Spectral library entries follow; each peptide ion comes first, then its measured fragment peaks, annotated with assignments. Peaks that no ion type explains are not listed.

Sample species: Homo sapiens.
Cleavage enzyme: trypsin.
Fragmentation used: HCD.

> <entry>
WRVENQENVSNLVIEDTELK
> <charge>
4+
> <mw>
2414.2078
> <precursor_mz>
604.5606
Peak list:
101.071  10 "imm(Q)"
102.055  37 "imm(E)"
129.102  38 "y1-H2O"
130.086  19 "y1-NH3"
147.113  36 "y1"
159.091  23 "imm(W)"
260.197  22 "y2"
315.167  11 "internal SNL"
326.165  9 "b2-NH3"
358.161  8 "internal IED"
424.223  10 "y7^2"
463.211  7 "b7-NH3^2"
490.290  15 "y4"
520.231  14 "b8-NH3^2"
528.748  16 "b8^2"
569.767  9 "b9-NH3^2"
571.293  10 "b4"
578.280  21 "b9^2"
612.793  14 "b10-H2O^2"
613.283  7 "b10-NH3^2"
669.812  9 "b11-H2O^2"
670.309  22 "b11-NH3^2"
678.812  8 "b11^2"
679.316  9 "b11^2 13C"
685.334  11 "b5"
716.344  7 "y6-H2O"
726.840  14 "b12-NH3^2"
734.358  53 "y6"
813.394  9 "b6"
847.440  100 "y7"
942.436  9 "b7"
946.515  16 "y8"
1056.487  14 "b8"
1155.548  7 "b9"
Match confidence: 99%

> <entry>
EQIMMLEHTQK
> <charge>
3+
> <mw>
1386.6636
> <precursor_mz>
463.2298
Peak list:
101.072  7 "imm(Q)"
102.055  26 "a1"
104.053  67 "imm(M)"
110.072  25 "imm(H)"
129.102  28 "y1-H2O"
130.087  16 "y1-NH3"
147.113  25 "y1"
215.139  11 "internal LE-CO"
217.137  92 "internal IM-CO"
230.114  11 "a2"
235.094  43 "internal MM-CO"
239.114  12 "internal HT"
240.098  86 "b2-H2O"
241.082  10 "b2-NH3"
243.134  7 "internal LE"
245.132  35 "internal IM"
257.143  9 "y4^2"
257.161  7 "y2-H2O"
258.109  18 "b2"
263.089  26 "internal MM"
267.109  9 "internal EH"
275.172  8 "y2"
312.660  3 "y5-H2O^2"
321.665  4 "y5^2"
353.182  26 "b3-H2O"
367.172  9 "internal HTQ"
368.157  4 "internal EHT"
371.193  3 "b3"
376.172  8 "internal IMM"
376.219  31 "y3"
378.207  28 "y6^2"
380.194  9 "internal LEH"
434.721  9 "y7-H2O^2"
443.726  46 "y7^2"
481.240  11 "internal LEHT"
495.267  17 "y4-H2O"
496.213  3 "internal EHTQ"
500.242  6 "y8-H2O^2"
500.735  4 "y8-NH3^2"
509.247  43 "y8^2"
511.235  9 "internal MLEH"
513.279  52 "y4"
565.789  9 "y9^2"
612.281  10 "b10-H2O^2"
621.310  8 "y10-NH3^2"
624.311  22 "y5-H2O"
642.322  66 "y5"
737.397  15 "y6-H2O"
738.381  3 "y6-NH3"
755.405  99 "y6"
868.434  20 "y7-H2O"
886.445  100 "y7"
999.472  3 "y8-H2O"
1017.486  32 "y8"
Match confidence: 99%